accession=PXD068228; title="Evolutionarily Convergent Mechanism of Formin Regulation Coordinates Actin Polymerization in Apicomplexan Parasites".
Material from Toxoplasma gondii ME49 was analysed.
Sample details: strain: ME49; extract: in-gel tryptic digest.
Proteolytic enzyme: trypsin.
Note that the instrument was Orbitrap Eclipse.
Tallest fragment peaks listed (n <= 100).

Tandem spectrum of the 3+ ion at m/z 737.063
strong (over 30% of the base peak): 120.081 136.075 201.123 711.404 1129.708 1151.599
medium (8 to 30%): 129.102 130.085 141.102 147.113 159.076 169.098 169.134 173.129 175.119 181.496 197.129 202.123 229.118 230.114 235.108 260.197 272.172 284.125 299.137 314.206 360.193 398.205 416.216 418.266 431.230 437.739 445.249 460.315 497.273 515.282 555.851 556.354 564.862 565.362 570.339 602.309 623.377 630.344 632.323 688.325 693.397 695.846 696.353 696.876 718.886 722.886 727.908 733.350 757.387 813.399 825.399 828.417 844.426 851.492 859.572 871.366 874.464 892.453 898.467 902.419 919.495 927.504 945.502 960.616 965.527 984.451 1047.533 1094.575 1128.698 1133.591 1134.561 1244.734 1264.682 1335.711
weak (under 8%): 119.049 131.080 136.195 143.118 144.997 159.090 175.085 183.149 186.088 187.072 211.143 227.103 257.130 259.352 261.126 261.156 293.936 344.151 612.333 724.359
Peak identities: 147.113 [y1 +K] | 260.197 [y2 +L] | 460.315 [y4 +TV] | 623.377 [y5 +Y] | 851.492 [y7 +DL] | 965.527 [y8 +N] | 1094.575 [y9 +E] | 1151.599 [y10 +G] | 1264.682 [y11 +L] | 1335.711 [y12 +A] | 159.076 [b2 +TG] | 230.114 [b3 +A] | 416.216 [b5 +SV] | 515.282 [b6 +V] | 612.333 [b7 +P] | 711.404 [b8 +V] | 874.464 [b9 +Y] | 945.502 [b10 +A] | 129.102 [y1-H2O] | 130.085 [y1-NH3] | 1133.591 [y10-H2O] | 1134.561 [y10-NH3] | 299.137 [b4-H2O] | 398.205 [b5-H2O] | 497.273 [b6-H2O] | 693.397 [b8-H2O] | 927.504 [b10-H2O] | 131.080 [a2] | 169.134 [VP-CO internal] | 173.129 [TV-CO internal] | 187.072 [GE internal] | 197.129 [VP internal] | 201.123 [TV internal] | 229.118 [DL internal] | 235.108 [YA internal] | 314.206 [TVL internal] | 360.193 [PVY internal] | 431.230 [PVYA internal] | 136.075 [Y immonium]
Peptide: TGASVVPVYALGENDLYTVLK (almost certain)
Intensity explained: 54%
Measured neutral mass: 2208.167 Da
Order not shown by the fragments: T1-G2, S4-V5, D15-L16, T18-V19